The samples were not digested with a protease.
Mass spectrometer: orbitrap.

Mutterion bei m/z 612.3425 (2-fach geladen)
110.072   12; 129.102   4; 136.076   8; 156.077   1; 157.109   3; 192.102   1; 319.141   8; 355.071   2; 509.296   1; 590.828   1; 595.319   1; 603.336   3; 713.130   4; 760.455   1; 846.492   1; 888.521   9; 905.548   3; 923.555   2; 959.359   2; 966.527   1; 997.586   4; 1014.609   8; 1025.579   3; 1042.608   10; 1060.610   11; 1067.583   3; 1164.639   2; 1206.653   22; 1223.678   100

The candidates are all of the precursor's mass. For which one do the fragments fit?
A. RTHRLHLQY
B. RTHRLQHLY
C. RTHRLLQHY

Answer: C
The b and y ion matches total 3 for A, 3 for B and 5 for C.

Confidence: secure, 99%
Marked peaks:
110.072 immonium H
136.076 immonium Y
319.141 y2
603.336 prec-18^2
760.455 b6-17
888.521 b7-17
905.548 b7
966.527 y7
1014.609 a8
1025.579 b8-17
1042.608 b8
1067.583 y8
1223.678 prec